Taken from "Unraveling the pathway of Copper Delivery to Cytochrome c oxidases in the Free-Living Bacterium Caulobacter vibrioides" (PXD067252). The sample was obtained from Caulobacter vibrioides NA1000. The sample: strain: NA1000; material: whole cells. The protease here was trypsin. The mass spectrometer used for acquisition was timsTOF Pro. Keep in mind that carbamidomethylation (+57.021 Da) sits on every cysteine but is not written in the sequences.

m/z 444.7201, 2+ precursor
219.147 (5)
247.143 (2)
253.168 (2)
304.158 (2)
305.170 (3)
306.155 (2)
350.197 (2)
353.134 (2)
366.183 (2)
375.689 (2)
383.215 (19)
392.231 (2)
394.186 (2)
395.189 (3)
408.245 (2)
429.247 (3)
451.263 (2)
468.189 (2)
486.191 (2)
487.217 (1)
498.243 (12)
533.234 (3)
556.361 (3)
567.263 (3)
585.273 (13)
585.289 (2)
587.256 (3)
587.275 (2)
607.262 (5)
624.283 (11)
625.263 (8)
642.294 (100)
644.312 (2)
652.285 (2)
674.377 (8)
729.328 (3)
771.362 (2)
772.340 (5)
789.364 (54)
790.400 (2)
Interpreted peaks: y3 +AHR (383.215); y4 +D (498.243); y5 +S (585.273); y6 +G (642.294); y7 +F (789.364); y7++ (395.189); b2 +VF (247.143); y3-NH3 (366.183); y5-H2O (567.263); y6-H2O (624.283); y6-NH3 (625.263); y7-H2O (771.362); y7-NH3 (772.340); a2 (219.147)
Rank 1: VFGSDAHR [99%]
Modifications: none | Chemical formula: C38H57N13O12 | Calculated mass: 887.4250 Da | Precursor mass error: +0.8 ppm | Share of listed intensity explained: 79% | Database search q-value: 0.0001 | Species: Caulobacter vibrioides | Neutral mass: 887.426 Da